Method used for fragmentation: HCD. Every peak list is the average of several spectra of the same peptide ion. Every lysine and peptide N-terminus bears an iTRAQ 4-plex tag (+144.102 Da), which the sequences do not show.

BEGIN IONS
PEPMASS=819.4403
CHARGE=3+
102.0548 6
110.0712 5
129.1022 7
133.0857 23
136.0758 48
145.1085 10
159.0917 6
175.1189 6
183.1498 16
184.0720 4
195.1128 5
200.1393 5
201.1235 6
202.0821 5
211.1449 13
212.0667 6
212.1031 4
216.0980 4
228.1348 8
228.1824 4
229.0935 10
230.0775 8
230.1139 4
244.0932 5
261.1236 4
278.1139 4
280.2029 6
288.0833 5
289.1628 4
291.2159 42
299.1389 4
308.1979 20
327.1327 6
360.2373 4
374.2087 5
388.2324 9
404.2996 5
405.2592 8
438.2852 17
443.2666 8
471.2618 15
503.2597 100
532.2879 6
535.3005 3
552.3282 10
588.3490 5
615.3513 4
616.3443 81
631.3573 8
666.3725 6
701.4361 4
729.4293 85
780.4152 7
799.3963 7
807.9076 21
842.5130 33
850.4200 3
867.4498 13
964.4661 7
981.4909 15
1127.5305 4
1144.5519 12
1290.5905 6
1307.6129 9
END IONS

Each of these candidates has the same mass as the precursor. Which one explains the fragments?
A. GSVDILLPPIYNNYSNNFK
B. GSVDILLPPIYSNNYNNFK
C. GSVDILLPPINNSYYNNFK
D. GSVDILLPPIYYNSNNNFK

The answer is D. Matching the b and y ions to the spectrum gives 13 for A, 13 for B, 12 for C and 16 for D.

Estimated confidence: 99%
Assigned peaks:
ion	m/z
immonium Y	136.08
cleaved tag	145.11
internal LP-CO	183.15
internal NS-H2O	184.07
internal PP	195.11
internal NS	202.08
internal LP	211.14
internal NN	229.09
internal YN	278.11
b2	289.16
y1	291.22
internal YY-CO	299.14
internal LPP	308.20
internal YY	327.13
a3	360.24
internal PIY	374.21
b3	388.23
y2	438.29
internal PPIY	471.26
b4	503.26
y3-NH3	535.30
y3	552.33
a5	588.35
b5	616.34
y4	666.37
a6	701.44
b6	729.43
y5	780.42
y12-NH3^2+	799.40
y12^2+	807.91
b7	842.51
y6-NH3	850.42
y6	867.45
y7-NH3	964.47
y7	981.49
y8-NH3	1127.53
y8	1144.55
y9-NH3	1290.59
y9	1307.61